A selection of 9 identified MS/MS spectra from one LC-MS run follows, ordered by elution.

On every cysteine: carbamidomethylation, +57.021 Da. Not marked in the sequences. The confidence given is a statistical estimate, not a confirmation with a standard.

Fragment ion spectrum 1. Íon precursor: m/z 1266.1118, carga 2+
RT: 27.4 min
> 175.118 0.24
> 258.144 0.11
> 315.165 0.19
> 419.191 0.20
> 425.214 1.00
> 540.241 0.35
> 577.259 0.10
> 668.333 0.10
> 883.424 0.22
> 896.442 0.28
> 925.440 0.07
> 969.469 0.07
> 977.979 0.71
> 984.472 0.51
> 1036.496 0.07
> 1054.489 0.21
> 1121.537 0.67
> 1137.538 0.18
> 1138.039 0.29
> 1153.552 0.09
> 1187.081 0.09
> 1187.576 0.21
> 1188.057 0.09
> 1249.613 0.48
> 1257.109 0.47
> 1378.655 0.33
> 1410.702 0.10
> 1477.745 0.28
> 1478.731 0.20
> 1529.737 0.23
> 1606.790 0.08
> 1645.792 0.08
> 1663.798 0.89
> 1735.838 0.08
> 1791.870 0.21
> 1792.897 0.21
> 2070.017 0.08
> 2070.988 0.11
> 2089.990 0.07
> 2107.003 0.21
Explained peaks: y(3) (425.214), y(14) (1663.798), y(16)^2+ (977.979), y(9) (1121.537), y(8) (984.472), y(10) (1249.613), precursor-H2O^2+ (1257.109), y(4) (540.241), y(11) (1378.655), y(19)^2+ 13C (1138.039), y(15)^2+ (896.442), y(12) (1477.745), y(1) (175.118), b(14)-H2O (1529.737), y(7) (883.424), y(15) (1791.870), y(20)^2+ 13C (1187.576), b(10) (1054.489), b(19) (2107.003), internal VGFD (419.191), b(4) (315.165), y(19)^2+ (1137.538), b(3) (258.144), y(5) (668.333), b(6) (577.259), b(13) (1410.702), y(20)^2+ (1187.081), b(11) (1153.552), y(17) (2070.017), b(16) (1735.838), y(13) (1606.790), y(14)-H2O (1645.792), y(16)-NH3^2+ (969.469), b(9) (925.440), b(19)-NH3 (2089.990)
Candidates:
1. SAVGFDYKGEVEKHTSQKDYSR (firm, 99%)
Molecular formula: C110H167N31O38 | Calculated monoisotopic mass: 2530.2088 Da | Matched intensity: 93%

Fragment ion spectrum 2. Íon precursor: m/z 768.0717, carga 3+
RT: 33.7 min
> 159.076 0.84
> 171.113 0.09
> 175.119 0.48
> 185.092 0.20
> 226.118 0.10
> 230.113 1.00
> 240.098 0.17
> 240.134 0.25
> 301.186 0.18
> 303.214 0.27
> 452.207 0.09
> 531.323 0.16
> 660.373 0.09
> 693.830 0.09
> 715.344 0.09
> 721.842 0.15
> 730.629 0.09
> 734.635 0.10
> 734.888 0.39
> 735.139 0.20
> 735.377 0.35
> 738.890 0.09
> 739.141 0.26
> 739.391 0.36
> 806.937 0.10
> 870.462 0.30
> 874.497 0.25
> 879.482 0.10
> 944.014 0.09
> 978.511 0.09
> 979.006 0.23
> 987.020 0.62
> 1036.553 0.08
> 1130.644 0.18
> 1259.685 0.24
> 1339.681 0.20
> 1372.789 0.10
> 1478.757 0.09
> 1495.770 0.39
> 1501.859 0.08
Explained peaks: b(3) (230.113), b(2) (159.076), y(16)^2+ (987.020), y(1) (175.119), y(14)-NH3^2+ (870.462), y(2) (303.214), y(7) (874.497), y(10) (1259.685), y(16)-NH3^2+ 13C (979.006), y(9) (1130.644), y(4) (531.323), y(11) (1372.789), y(16)-NH3^2+ (978.511), y(5) (660.373), internal AV (171.113), y(17)^2+ (1036.553)
Candidates:
1. SAAVSEQQQLEQKTLEVEKR selected as M+1 (good, 90%)
Molecular formula: C96H165N29O36 | Calculated monoisotopic mass: 2300.1972 Da | Matched intensity: 55%

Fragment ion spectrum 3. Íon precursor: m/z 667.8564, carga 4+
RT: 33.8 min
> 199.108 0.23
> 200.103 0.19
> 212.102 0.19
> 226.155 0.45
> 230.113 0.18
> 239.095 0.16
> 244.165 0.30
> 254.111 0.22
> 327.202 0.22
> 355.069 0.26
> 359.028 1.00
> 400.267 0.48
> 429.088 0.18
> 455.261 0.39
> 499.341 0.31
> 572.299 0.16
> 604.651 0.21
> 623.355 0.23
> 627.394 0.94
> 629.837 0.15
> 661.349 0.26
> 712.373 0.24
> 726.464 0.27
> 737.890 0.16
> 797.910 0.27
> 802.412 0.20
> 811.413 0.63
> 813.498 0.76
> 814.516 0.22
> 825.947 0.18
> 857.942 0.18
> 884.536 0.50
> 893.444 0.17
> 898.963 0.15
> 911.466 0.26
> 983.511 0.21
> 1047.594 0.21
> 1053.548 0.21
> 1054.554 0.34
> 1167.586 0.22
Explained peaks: y(5) (627.394), y(7) (813.498), b(15)^2+ (811.413), y(8) (884.536), y(3) (400.267), internal PK (226.155), b(4) (455.261), y(4) (499.341), y(14)^2+ (797.910), y(6) (726.464), b(2) (199.108), b(6) (623.355), b(3) (327.202), y(9) (1047.594), b(15)-H2O^2+ (802.412), b(14)-H2O^2+ (737.890), b(12)^2+ (629.837)
Candidates:
1. TPKQPAPKPEPSFSEYASVQVPRK (firm, 99%)
Molecular formula: C121H190N32O36 | Calculated monoisotopic mass: 2667.4021 Da | Matched intensity: 53%

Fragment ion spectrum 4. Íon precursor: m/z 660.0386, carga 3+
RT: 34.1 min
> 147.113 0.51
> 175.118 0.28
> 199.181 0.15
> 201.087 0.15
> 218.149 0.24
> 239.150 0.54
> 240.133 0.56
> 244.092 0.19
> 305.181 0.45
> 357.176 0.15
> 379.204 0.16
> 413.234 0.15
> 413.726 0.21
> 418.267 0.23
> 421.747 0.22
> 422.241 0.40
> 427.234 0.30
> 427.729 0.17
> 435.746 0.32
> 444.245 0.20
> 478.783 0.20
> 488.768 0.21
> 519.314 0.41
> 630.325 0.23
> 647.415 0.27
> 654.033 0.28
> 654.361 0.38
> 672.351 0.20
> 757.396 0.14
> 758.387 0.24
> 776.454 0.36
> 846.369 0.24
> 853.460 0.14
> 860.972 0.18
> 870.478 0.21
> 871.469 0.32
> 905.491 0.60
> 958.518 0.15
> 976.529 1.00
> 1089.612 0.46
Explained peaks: y(9) (976.529), y(8) (905.491), b(2)-NH3 (240.133), b(2)-H2O (239.150), y(1) (147.113), y(10) (1089.612), y(3) (305.181), y(5) (519.314), y(7) (776.454), b(7)-H2O^2+ (435.746), b(7)-NH3 (871.469), precursor-NH3^3+ (654.033), y(6) (647.415), y(2) (218.149), b(6)-NH3 (758.387), b(5)-NH3 (630.325), y(4) (418.267), b(7)-H2O (870.478), y(9)^2+ (488.768), y(8)-H2O^2+ (444.245), internal DQ (244.092), y(15)^2+ (860.972), b(6)-H2O^2+ (379.204), y(9)-H2O (958.518), internal DQL (357.176), internal AE (201.087), b(6)-H2O (757.396)
Candidates:
1. QKKFDQLLAEEKTISAK selected as M+1 (good, 90%)
Molecular formula: C88H149N23O28 | Calculated monoisotopic mass: 1976.0942 Da | Matched intensity: 74%

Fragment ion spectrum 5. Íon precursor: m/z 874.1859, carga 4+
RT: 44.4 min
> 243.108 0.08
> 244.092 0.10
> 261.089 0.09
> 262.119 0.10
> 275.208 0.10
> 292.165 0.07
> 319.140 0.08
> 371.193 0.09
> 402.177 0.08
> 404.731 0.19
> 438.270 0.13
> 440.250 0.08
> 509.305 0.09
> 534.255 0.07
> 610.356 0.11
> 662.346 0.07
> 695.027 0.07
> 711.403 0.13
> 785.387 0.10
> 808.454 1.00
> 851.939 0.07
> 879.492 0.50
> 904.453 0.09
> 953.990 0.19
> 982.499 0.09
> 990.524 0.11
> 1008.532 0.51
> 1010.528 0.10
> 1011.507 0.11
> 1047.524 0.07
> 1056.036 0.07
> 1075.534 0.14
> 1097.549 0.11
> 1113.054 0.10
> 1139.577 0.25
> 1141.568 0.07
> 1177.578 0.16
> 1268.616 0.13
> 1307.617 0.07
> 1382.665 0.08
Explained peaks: y(7) (808.454), y(9) (1008.532), y(8) (879.492), y(10) (1139.577), b(18)^2+ (953.990), y(7)^2+ (404.731), b(22)^2+ (1177.578), y(11) (1268.616), y(3) (438.270), y(6) (711.403), y(5) (610.356), y(9)-H2O (990.524), b(21)^2+ (1113.054), internal NE (244.092), y(2) (275.208), b(22)^3+ (785.387), b(3) (262.119), internal EM (261.089), internal APTT (371.193), b(19)^2+ (982.499), b(17)^2+ (904.453), y(4) (509.305), y(12) (1382.665), b(4) (319.140), internal GGQ (243.108), y(8)^2+ (440.250), internal YK (292.165), b(20)^2+ (1056.036), internal PTTAY (534.255), b(24)^2+ (1307.617), b(20)-NH3^2+ (1047.524), internal PTTAYK (662.346)
Candidates:
1. GFGGQYGIQKDRVDKSAVGFNEMEAPTTAYKK selected as M+1 (good, 90%)
Molecular formula: C154H238N42O49S | Calculated monoisotopic mass: 3491.7144 Da | Matched intensity: 87%

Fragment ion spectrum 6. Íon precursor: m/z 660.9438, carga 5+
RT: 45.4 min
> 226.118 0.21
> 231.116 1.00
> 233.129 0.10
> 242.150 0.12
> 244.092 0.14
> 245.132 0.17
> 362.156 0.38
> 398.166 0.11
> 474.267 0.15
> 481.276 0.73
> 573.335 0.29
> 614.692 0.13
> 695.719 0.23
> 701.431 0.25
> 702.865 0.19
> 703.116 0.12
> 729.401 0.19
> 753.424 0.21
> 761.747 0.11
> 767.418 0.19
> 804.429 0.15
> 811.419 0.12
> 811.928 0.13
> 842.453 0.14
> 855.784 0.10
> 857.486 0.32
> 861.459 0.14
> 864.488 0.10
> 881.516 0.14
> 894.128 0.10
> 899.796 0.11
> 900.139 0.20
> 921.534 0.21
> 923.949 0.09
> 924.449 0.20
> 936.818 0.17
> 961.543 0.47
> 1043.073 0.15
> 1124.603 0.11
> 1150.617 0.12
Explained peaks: b(2) (231.116), y(8)^2+ (481.276), y(8) (961.543), b(3) (362.156), y(15)^2+ (857.486), y(5) (573.335), y(6) (701.431), y(19)^3+ (695.719), internal PQ (226.118), y(16)^2+ (921.534), y(21)^3+ (767.418), y(20)^3+ (729.401), internal MI (245.132), y(19)^2+ (1043.073), y(4) (474.267), y(24)^3+ (861.459), internal QD (244.092), y(23)^3+ (842.453), y(16)^3+ (614.692), internal IQ (242.150), y(21)^2+ (1150.617), internal QDGP (398.166), y(25)^3+ (899.796), y(7) (864.488)
Candidates:
1. MVMIQDGPQNTGADKPLRITGDPYKVQQAK selected as M+1 (good, 90%)
Molecular formula: C142H235N41O45S2 | Calculated monoisotopic mass: 3298.6802 Da | Matched intensity: 73%

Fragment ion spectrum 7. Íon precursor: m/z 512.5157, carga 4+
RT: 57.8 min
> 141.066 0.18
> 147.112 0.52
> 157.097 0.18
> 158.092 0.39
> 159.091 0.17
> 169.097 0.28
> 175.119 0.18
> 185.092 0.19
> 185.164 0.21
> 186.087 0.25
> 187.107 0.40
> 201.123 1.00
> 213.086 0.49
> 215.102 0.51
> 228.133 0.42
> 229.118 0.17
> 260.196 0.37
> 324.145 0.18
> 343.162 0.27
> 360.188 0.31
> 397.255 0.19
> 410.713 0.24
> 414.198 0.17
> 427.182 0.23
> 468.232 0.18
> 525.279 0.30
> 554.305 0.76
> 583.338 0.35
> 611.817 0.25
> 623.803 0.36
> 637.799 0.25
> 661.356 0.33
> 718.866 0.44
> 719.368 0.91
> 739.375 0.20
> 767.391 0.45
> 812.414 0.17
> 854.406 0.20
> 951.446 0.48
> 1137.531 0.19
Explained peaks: y(12)^2+ 13C (719.368), y(9)^2+ (554.305), y(1) (147.112), b(2) (215.102), y(13)^2+ (767.391), y(12)^2+ (718.866), a(2) (187.107), y(2) (260.196), y(4) (583.338), y(11)^2+ (661.356), internal DIN (343.162), y(10)^2+ (611.817), internal PDVD (427.182), y(3) (397.255), Imm-W (159.091), internal DINA (414.198)
Candidates:
1. VDINAPDVDVRGPDWHLK selected as M+1 (good, 90%)
Molecular formula: C91H140N26O28 | Calculated monoisotopic mass: 2045.0330 Da | Matched intensity: 48%

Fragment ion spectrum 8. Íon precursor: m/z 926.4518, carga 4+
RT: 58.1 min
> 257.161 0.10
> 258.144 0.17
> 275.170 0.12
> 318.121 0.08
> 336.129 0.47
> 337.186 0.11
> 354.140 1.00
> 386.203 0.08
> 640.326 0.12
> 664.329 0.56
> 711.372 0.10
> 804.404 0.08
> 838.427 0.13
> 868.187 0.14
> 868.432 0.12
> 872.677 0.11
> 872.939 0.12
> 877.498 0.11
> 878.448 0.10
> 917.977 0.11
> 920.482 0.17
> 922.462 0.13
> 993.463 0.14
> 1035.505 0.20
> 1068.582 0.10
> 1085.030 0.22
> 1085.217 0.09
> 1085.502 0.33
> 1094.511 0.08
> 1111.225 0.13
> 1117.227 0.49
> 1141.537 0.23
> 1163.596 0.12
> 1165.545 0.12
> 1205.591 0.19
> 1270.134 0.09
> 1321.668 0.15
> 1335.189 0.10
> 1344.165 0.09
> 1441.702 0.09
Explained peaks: b(3) (354.140), y(5) (664.329), y(30)^3+ (1117.227), b(3)-H2O (336.129), y(19)^2+ (1141.537), y(8) (1035.505), y(20)^2+ (1205.591), y(7) (920.482), y(2)-NH3 (258.144), y(11) (1321.668), b(10) (993.463), b(12) (1165.545), y(9) (1163.596), y(2) (275.170), b(14)^2+ (711.372), y(2)-H2O (257.161), y(25)^2+ (1441.702), b(11) (1094.511), y(3)-H2O (386.203)
Candidates:
1. SEHPGLSIGDTAKKLGEMWSEQSAKDKQPYEQK (good, 90%)
Molecular formula: C160H252N44O55S | Calculated monoisotopic mass: 3701.7995 Da | Matched intensity: 64%

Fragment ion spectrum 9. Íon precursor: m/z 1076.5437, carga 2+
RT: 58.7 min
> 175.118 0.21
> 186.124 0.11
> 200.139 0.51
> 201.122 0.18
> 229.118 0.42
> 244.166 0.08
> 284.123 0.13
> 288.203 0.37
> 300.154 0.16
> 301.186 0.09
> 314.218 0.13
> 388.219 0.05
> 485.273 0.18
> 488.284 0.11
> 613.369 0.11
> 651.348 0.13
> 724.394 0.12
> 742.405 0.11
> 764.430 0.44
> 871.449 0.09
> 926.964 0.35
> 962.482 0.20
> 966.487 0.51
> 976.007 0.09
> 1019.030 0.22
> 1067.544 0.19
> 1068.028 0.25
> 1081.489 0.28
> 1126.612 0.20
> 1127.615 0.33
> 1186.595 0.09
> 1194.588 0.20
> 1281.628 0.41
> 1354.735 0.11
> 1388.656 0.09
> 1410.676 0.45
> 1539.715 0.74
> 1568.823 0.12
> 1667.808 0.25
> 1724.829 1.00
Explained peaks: y(15) (1724.829), y(13) (1539.715), y(8) (966.487), internal AK (200.139), y(12) (1410.676), y(6) (764.430), b(2) (229.118), y(11) (1281.628), y(2) (288.203), y(16)^2+ (926.964), y(14) (1667.808), precursor-NH3^2+ (1068.028), y(18)^2+ (1019.030), y(1) (175.118), y(10) (1194.588), y(17)^2+ (962.482), precursor-H2O^2+ (1067.544), a(2) (201.122), b(5) (485.273), b(3) (300.154), internal KGK (314.218), y(5) (651.348), b(7)-H2O (724.394), y(4) (488.284), internal KG (186.124), b(6) (613.369), b(7) (742.405), b(13) (1388.656), b(8) (871.449), b(11) (1186.595)
Candidates:
1. N[Deamidated]LAKGKEESLDSDLYAELR (firm, 99%)
Molecular formula: C92H150N24O35 | Calculated monoisotopic mass: 2151.0695 Da | Matched intensity: 85%

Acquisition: Sample species: Homo sapiens. Sample conditions: clinical group: rheumatoid arthritis; material: CD14+ monocytes; method: LC-MS/MS Q Exactive. The enzyme used for digestion was trypsin. Fragmentation was done with HCD.